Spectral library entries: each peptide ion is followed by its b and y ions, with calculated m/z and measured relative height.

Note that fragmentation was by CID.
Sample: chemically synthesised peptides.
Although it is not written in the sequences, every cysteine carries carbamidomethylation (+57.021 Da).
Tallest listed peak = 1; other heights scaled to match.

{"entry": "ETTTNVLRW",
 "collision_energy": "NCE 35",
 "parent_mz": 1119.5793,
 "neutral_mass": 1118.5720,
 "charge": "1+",
 "mz": [361.198,474.282,547.236,573.351,646.304,687.394,759.388,788.441,889.489,915.489,990.537],
 "i": [0.030,0.040,0.040,0.050,0.070,0.110,0.040,0.080,0.220,0.970,1.000],
 "ion": ["y2","y3","b5","y4","b6","y5","b7","y6","y7","b8","y8"]}

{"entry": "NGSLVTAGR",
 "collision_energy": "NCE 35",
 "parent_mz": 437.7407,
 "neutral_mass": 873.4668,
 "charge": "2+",
 "mz": [172.072,232.140,259.104,303.178,372.188,380.719,404.225,471.256,503.294,572.304,616.378,643.341,703.410,760.431],
 "i": [0.154,0.096,0.212,0.173,0.231,0.019,1.000,0.365,1.000,0.058,0.654,0.038,0.154,0.019],
 "ion": ["b2","y2","b3","y3","b4","y8^2","y4","b5","y5","b6","y6","b7","y7","y8"]}

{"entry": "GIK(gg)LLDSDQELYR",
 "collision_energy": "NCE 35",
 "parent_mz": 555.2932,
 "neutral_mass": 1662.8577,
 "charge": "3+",
 "mz": [171.113,175.119,320.213,338.182,354.687,377.727,412.201,413.251,421.243,451.266,455.717,478.756,513.230,526.335,542.785,569.772,580.309,607.307,626.314,639.419,663.849,708.367,745.380,747.383,754.446,803.925,823.394,841.478,910.427,956.505,1025.453,1084.563],
 "i": [0.040,0.040,0.010,0.220,0.070,0.030,0.050,0.180,0.020,0.260,0.200,0.100,0.450,0.170,0.140,0.180,0.290,0.230,0.190,0.300,0.120,0.140,0.060,1.000,0.110,0.010,0.040,0.030,0.050,0.030,0.020,0.010],
 "ion": ["b2","y1","b5^2","y2","y5^2","b6^2","y6^2","b3","b7^2","y3","y7^2","b8^2","y8^2","b4","b9^2","y9^2","y4","b10^2","y10^2","b5","b11^2","y5","b12^2","y11^2","b6","y12^2","y6","b7","y7","b8","y8","b9"]}

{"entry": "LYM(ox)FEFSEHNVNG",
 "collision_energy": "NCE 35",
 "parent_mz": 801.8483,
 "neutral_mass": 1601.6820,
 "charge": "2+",
 "mz": [424.190,516.723,540.253,571.258,590.257,657.777,663.775,669.295,700.301,707.311,745.306,756.327,764.332,847.370,903.396,934.401,1032.438,1063.444,1179.506,1200.503,1314.546,1326.542,1413.614],
 "i": [0.100,0.050,0.100,0.075,0.025,0.225,0.075,0.150,0.175,0.875,0.075,0.450,1.000,0.175,0.200,0.050,0.100,0.025,0.150,0.050,0.050,0.075,0.550],
 "ion": ["b3","y9^2","y5","b4","y10^2","b10^2","y11^2","y6","b5","b11^2","y12^2","y7","b12^2","b6","y8","b7","y9","b8","y10","b9","b10","y11","b11"]}

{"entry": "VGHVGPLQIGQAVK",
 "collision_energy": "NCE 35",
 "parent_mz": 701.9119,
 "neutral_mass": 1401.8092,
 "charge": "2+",
 "mz": [294.156,317.218,393.224,445.277,450.246,451.266,502.298,543.806,555.338,579.325,615.382,623.867,628.859,652.378,660.383,743.441,788.441,856.525,901.525,953.578,958.547,1010.599,1086.605,1109.668,1157.643,1256.711],
 "i": [0.270,0.020,0.200,0.010,0.140,0.020,0.090,0.010,0.040,0.060,0.080,0.590,0.040,0.080,0.040,0.040,0.060,0.020,0.070,0.340,0.030,1.000,0.030,0.250,0.040,0.070],
 "ion": ["b3","y3","b4","y4","b5","b9^2","y5","b11^2","y11^2","b12^2","y6","y12^2","b13^2","y13^2","b7","y7","b8","y8","b9","y9","b10","y10","b11","y11","b12","b13"]}